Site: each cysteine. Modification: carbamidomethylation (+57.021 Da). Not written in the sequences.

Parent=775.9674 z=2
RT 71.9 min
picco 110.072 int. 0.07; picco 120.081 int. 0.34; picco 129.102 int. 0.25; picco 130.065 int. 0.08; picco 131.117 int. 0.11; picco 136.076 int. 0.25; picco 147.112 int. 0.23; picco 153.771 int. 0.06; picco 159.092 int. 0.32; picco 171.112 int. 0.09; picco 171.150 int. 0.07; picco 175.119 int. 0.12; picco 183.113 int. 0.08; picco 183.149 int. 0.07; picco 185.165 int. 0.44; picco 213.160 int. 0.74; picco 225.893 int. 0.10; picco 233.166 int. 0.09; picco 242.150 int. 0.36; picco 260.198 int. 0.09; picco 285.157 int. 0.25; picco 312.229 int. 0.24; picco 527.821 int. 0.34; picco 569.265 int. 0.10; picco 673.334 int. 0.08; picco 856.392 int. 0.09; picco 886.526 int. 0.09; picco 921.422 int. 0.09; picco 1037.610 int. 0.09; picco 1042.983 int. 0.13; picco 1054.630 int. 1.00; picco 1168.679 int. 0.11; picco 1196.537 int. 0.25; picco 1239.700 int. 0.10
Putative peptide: LVVANPANTNALILK, 99%
Modified residues: none
Formula: C70H123N19O20
Mass error: +0.7 ppm
Share of listed intensity explained: 60%
Measured neutral mass: 1549.920 Da
Labelled peaks: 129.102 = y1-H2O, 147.112 = y1, 171.112 = internal VA, 185.165 = a2, 213.160 = b2, 260.198 = y2, 285.157 = internal VAN, 312.229 = b3, 527.821 = y10++, 569.265 = internal PANTNA, 886.526 = y8, 1037.610 = y10-NH3, 1054.630 = y10, 1168.679 = y11, 1239.700 = y12

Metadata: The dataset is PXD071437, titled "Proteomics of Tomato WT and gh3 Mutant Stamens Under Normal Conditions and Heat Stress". The sample was obtained from Solanum lycopersicum. Conditions of this sample: strain: Micro-Tom; material: stamens from 10 mm floral buds. Digest: trypsin. Instrument: Q Exactive.